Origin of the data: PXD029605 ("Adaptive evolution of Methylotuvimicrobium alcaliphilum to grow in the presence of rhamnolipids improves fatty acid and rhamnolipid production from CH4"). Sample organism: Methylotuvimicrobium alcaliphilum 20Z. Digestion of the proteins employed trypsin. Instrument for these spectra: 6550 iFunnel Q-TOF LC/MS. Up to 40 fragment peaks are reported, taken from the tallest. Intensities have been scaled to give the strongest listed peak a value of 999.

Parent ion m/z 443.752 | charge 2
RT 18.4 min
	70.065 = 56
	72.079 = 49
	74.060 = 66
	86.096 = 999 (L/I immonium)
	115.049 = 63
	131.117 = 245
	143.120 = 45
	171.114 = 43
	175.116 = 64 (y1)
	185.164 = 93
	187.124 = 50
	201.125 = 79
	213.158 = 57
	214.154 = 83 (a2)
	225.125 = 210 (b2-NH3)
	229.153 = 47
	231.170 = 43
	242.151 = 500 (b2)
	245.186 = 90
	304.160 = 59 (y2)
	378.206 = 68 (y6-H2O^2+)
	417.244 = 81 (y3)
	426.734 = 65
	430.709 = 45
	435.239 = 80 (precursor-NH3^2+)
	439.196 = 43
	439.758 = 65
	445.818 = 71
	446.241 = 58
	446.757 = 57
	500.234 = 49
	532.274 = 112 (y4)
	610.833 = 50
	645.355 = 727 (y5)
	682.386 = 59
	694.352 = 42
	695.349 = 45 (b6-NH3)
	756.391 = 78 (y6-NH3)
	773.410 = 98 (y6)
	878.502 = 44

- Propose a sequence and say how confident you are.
  1. LQLDIER	99%

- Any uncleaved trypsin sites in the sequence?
  None present.